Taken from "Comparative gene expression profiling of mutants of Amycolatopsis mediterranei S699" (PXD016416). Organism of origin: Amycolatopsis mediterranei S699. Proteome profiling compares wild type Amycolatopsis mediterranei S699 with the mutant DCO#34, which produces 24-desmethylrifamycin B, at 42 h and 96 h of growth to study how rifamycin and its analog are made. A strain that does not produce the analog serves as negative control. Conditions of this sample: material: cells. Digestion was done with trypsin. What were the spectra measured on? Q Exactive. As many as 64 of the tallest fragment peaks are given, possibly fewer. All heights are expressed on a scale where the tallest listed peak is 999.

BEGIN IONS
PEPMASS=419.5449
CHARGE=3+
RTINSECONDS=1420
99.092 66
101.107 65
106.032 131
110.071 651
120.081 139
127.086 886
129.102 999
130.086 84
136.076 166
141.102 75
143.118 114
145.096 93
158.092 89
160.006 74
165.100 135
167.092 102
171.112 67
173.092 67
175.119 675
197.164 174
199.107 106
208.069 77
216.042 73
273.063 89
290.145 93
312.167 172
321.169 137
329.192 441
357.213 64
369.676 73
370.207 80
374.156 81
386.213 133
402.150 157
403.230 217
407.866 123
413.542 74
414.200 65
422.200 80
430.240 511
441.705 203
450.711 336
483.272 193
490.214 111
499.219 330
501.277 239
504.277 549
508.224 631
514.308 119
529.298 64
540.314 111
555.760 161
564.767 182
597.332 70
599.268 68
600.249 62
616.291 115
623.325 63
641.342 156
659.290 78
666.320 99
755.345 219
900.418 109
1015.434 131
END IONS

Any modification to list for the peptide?
Modified: yes (deamidation on N3).

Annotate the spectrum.
175.119 [y1]; 290.145 [y2]; 403.230 [y3]; 504.277 [y4]; 321.169 [y5++]; 422.200 [y7++]; 900.418 [y8]; 450.711 [y8++]; 1015.434 [y9]; 508.224 [y9++]; 564.767 [y10++]; 357.213 [b3]; 616.291 [b6]; 158.092 [y1-NH3]; 623.325 [y5-H2O]; 312.167 [y5-H2O++]; 369.676 [y6-H2O++]; 441.705 [y8-H2O++]; 499.219 [y9-H2O++]; 555.760 [y10-H2O++]; 199.107 [b4-NH3++]; 599.268 [b6-NH3]; 101.107 [a1]; 413.542 [p-H2O+++]; 110.071 [imm H]

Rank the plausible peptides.
1. KLN[Deamidated]GSDHTLDR - almost certain, 99%

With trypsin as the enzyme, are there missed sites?
Number missed: 1, directly after K1.

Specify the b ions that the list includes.
b3 and b6.

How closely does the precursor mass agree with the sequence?
The theoretical m/z is 419.5458, which gives an error of -2.2 ppm.